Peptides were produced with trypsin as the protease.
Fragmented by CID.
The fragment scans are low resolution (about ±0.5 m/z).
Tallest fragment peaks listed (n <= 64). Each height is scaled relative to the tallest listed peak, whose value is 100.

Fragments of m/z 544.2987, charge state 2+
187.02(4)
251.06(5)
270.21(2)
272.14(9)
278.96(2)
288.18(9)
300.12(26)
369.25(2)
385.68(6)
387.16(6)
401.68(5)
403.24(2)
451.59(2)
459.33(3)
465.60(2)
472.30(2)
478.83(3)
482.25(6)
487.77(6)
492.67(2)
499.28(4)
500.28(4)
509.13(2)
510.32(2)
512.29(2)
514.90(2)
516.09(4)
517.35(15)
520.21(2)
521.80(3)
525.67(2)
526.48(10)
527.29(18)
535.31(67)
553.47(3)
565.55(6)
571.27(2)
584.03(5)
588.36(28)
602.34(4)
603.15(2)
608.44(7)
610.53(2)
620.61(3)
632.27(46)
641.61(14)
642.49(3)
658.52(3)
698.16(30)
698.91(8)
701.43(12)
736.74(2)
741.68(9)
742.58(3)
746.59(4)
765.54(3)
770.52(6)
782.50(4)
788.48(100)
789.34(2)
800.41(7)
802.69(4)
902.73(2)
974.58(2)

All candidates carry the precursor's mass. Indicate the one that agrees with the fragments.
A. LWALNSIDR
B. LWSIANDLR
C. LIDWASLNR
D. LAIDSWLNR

B, that is, LWSIANDLR.

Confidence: 0.99
Fragment ions: y2-H2O 270.21, a2 272.14, y2 288.18, b2 300.12, b3-H2O 369.25, b3 387.16, y3 403.24, a4 472.30, b4-H2O 482.25, y8(2+) 487.77, y4-H2O 499.28, y4 517.35, prec-H2O(2+) 535.31, y5 588.36, y6 701.43, y7-H2O 770.52, b7-H2O 782.50, y7 788.48, y7 13C 789.34, b7 800.41, y8 974.58